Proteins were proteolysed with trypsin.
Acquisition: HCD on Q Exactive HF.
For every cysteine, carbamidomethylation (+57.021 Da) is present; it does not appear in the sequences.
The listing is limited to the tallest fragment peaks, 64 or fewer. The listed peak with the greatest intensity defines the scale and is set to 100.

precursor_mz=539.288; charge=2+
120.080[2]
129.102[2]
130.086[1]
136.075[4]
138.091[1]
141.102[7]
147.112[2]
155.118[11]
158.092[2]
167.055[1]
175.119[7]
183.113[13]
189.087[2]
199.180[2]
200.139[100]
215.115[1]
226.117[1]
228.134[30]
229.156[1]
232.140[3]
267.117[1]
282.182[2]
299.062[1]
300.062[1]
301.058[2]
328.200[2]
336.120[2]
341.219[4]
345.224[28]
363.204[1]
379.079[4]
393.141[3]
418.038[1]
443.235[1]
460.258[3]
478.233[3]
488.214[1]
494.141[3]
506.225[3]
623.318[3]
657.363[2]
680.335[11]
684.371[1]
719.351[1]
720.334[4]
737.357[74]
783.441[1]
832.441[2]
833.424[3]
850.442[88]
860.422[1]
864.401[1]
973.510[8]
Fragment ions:
| m/z | ion |
|---|---|
| 136.075 | immonium Y |
| 158.092 | y1-NH3 |
| 175.119 | y1 |
| 200.139 | a2 |
| 215.115 | y2-NH3 |
| 228.134 | b2 |
| 232.140 | y2 |
| 328.200 | y3-NH3 |
| 336.120 | int. GYD |
| 341.219 | b3 |
| 345.224 | y3 |
| 393.141 | int. GGYD |
| 623.318 | y5 |
| 680.335 | y6 |
| 719.351 | y7-H2O |
| 720.334 | y7-NH3 |
| 737.357 | y7 |
| 850.442 | y8 |
Sequence: NIIGGYDLGR - 0.99
Modifications: none
Elemental formula: C47H76N14O15
Calculated monoisotopic mass: 1076.5615 Da
Cleavages seen: 7 of 9
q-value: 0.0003
Order not fixed by the main ion series: N1-I2, Y6-D7